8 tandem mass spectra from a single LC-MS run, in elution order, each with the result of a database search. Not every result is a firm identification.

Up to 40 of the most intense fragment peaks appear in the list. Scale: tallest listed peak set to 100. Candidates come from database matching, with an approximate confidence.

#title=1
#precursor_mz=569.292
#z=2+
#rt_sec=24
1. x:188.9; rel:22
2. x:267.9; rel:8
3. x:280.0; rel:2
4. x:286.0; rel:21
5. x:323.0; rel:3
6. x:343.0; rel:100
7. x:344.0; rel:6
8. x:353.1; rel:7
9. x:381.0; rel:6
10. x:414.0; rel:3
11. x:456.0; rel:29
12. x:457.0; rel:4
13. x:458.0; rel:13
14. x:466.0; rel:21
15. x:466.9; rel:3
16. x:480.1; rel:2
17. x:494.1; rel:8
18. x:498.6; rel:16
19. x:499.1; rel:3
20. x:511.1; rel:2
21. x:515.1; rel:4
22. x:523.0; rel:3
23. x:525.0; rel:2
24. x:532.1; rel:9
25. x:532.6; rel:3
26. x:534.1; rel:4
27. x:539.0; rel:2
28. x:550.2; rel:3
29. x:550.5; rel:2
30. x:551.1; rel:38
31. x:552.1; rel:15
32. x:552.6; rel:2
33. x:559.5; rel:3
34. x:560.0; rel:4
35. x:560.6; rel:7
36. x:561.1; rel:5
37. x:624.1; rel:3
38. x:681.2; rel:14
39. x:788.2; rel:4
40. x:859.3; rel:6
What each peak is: none made
Best match: unknown

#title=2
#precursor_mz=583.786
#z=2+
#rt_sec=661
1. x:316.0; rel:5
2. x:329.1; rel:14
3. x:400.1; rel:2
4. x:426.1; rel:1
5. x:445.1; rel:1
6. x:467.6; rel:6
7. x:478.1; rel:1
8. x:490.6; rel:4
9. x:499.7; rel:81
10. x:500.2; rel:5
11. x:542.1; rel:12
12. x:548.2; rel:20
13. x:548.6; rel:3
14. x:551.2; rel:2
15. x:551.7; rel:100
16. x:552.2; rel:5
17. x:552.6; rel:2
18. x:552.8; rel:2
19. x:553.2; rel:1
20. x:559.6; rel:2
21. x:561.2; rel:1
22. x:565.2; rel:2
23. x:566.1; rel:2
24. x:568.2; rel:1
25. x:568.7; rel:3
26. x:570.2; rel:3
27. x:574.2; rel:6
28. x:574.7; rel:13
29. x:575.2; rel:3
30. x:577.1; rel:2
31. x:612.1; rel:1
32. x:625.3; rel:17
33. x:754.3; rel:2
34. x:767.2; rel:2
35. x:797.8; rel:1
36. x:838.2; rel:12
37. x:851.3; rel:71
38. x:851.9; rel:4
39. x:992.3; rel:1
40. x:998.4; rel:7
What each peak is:
329.1 → y3 +PGR
400.1 → y4 +A
625.3 → y6 +PQ
851.3 → y8 +PE
998.4 → y9 +M[+15.9949]
499.7 → y9 2+
548.2 → y10 2+ +P
316.0 → b3 +APM[+15.9949]
542.1 → b5 +PE
767.2 → b7 +PQ
838.2 → b8 +A
490.6 → y9-H2O 2+
574.7 → parent-H2O 2+
Best match: APM[+15.9949]PEPQAPGR
Chance of being right: 0.99

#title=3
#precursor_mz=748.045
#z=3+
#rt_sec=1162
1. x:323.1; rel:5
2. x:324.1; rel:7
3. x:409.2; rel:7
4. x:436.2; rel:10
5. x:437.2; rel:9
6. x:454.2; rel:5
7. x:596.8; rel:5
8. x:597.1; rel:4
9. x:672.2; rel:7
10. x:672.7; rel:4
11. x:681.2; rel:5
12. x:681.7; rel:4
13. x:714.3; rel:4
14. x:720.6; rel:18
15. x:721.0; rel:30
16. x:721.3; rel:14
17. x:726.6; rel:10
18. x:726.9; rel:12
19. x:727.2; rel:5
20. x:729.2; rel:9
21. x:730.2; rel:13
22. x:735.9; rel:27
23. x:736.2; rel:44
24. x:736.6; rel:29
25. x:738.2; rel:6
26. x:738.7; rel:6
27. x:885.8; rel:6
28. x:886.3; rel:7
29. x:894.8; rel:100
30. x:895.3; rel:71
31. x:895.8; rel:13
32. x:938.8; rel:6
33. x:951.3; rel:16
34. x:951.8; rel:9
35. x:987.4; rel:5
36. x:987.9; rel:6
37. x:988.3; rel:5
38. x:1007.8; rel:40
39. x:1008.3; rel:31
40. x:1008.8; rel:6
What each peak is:
714.3 → y6
987.4 → y9 +GTD
681.2 → y12 2+ +VM[+15.9949]Q
894.8 → y16 2+
597.1 → y16 3+
951.3 → y17 2+ +L
1007.8 → y18 2+ +L
454.2 → b4
436.2 → b4-H2O
Best match: QVLLPSKDVM[+15.9949]QGTDEHVVCK
Chance of being right: 0.90

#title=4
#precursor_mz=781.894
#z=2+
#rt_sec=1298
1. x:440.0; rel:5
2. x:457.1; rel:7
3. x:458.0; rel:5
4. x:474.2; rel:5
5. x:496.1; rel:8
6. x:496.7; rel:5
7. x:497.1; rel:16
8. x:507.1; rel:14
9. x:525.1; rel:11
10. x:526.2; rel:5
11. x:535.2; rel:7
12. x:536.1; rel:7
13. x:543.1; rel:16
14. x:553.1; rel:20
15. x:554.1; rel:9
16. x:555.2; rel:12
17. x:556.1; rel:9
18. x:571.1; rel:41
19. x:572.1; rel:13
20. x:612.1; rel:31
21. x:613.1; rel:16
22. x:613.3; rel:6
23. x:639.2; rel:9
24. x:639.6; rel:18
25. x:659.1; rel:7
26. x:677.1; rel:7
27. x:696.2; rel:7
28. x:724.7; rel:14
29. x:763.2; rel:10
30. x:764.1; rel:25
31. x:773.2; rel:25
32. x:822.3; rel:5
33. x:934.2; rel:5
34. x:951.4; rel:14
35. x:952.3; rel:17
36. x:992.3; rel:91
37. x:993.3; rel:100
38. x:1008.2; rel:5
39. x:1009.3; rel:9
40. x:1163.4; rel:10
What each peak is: none made
Best match: no peptide assigned

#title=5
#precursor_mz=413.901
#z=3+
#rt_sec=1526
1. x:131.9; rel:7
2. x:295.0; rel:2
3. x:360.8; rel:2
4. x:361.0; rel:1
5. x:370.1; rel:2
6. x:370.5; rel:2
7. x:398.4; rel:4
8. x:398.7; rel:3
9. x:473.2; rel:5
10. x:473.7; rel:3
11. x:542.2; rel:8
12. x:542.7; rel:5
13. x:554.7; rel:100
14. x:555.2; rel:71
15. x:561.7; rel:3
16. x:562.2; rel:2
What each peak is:
131.9 → y1 +L
542.2 → y9 2+
473.2 → b9 2+
554.7 → b10 2+ +Y
Best match: GVALHRPDVYL
Chance of being right: 0.70

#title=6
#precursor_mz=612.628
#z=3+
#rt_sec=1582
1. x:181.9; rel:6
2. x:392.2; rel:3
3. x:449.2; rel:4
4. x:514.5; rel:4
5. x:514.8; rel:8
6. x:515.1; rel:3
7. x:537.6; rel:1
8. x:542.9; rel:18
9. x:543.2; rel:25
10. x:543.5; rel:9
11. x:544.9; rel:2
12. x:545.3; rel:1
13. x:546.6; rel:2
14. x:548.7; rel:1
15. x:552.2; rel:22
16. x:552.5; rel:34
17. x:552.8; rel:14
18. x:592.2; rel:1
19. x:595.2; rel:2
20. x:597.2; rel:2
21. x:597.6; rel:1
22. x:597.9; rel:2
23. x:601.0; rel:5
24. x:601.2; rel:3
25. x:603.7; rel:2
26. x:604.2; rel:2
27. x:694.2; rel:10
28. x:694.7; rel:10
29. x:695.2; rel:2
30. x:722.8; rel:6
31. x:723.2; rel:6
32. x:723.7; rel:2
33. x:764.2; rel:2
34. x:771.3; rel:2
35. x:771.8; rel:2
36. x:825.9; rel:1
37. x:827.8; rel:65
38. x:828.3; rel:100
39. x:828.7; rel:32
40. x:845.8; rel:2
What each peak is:
181.9 → y1 +Y
392.2 → y3 +PI
449.2 → y4 +G
694.2 → b13 2+
722.8 → b14 2+ +G
771.3 → b15 2+ +P
514.8 → b15 3+
828.3 → b16 2+ +I
552.5 → b16 3+
Best match: KPDVSHGEM[+15.9949]VSGFGPIY
Chance of being right: 0.85

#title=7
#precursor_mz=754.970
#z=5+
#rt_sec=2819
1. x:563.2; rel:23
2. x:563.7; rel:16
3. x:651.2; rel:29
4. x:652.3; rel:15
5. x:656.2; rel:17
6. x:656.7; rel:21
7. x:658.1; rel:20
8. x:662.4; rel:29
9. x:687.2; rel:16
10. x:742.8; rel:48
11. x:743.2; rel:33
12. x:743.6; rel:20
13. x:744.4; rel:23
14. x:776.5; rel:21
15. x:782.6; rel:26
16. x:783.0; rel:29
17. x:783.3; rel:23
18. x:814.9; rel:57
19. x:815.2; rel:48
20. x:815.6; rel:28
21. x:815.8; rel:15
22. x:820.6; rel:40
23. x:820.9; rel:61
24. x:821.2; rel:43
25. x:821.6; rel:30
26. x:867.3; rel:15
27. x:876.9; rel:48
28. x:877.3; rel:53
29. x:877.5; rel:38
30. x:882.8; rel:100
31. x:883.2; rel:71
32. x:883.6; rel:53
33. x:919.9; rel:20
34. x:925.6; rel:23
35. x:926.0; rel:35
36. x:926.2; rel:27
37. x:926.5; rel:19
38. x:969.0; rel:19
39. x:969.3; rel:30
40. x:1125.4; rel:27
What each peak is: none made
Best match: unassigned

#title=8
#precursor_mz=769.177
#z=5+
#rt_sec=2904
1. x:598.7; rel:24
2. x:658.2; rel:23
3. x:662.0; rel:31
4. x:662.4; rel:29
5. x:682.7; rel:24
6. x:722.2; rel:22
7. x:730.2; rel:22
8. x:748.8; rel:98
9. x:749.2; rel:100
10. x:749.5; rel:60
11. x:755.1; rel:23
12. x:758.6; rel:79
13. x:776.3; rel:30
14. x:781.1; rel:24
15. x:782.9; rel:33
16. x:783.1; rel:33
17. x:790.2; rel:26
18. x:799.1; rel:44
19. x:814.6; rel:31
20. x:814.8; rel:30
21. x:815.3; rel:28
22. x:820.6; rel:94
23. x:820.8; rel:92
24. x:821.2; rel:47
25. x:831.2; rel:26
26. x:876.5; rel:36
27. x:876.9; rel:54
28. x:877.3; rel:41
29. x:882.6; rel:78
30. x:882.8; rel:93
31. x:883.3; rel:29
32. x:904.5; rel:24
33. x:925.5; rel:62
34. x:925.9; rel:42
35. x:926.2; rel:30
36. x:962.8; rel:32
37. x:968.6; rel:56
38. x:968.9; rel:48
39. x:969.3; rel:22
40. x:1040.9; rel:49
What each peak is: none made
Best match: no peptide assigned

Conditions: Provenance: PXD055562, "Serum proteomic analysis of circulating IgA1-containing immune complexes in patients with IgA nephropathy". The material is from Homo sapiens. The study asks which serum proteins travel with IgA1 in circulating immune complexes in IgA nephropathy. Serum IgA1 from patients and healthy controls was purified and separated by size exclusion chromatography into three molecular forms: immune complexes, polymeric IgA1 and monomeric IgA1. Each form was proteolytically digested and its proteome profiled by LC-MS. Digest: trypsin. Note that the data were acquired on LTQ Orbitrap Velos with CID fragmentation. MS2 resolution: low (0.5 m/z tolerance).